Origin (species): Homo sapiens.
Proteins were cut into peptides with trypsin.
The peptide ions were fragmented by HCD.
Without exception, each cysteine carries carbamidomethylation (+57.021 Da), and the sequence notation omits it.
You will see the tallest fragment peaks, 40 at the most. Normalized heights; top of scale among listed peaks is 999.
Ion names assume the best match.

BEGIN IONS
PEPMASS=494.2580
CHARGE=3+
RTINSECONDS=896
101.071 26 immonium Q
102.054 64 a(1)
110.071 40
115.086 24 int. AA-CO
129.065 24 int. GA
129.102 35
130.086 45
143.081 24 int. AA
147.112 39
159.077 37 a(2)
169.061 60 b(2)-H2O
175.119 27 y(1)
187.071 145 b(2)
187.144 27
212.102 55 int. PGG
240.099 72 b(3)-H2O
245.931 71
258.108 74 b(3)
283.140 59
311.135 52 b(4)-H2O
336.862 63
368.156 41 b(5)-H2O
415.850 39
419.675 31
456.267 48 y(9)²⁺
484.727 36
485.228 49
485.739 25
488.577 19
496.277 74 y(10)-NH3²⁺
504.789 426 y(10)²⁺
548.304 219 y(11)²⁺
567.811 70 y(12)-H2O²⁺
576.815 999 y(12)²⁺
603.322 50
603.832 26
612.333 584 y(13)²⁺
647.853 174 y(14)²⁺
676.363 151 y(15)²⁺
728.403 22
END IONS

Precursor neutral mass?
1479.752 Da, the result of (m/z minus 1.00728) times 3.

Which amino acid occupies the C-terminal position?
R, arginine.

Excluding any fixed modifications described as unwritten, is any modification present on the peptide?
No, there is none to report.

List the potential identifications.
EGAAGSPGGPRAAVQR
Posterior probability: 99%

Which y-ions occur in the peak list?
y1, y9, y10, y11, y12, y13, y14 and y15.